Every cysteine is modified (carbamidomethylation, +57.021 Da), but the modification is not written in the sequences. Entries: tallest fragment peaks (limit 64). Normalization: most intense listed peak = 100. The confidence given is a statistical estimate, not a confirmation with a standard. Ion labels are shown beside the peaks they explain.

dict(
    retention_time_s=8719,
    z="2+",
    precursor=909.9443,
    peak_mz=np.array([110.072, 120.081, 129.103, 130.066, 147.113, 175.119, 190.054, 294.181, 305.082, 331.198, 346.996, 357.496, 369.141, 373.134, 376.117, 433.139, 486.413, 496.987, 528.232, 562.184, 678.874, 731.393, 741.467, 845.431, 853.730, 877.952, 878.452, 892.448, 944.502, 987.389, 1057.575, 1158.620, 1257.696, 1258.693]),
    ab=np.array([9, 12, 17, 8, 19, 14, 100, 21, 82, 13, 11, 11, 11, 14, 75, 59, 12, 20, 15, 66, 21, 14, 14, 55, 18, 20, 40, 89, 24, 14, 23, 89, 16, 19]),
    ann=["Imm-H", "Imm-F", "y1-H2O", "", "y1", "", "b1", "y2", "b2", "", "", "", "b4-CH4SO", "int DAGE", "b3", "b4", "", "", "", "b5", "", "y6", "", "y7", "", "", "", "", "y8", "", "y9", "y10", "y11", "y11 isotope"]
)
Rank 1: (+42.01)-M(+15.99)DAGEVTLVNHNSVFK 99%
Elemental formula: C78H123N21O27S
Theoretical neutral mass: 1817.8618 Da
Precursor mass error: +6.7 ppm
Protein match: Sentrin-specific protease 1 (SENP1, Q9P0U3)
Location: 10-25
Protein's organism: Homo sapiens
Precursor neutral mass: 1817.874 Da
Order taken from the database: H11-V14

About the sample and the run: Source organism: Homo sapiens. Recorded for this sample: strain: HEK293T; material: cells; method: Q Exactive, data-dependent MS/MS. The digesting enzyme was trypsin. The fragmentation method was HCD.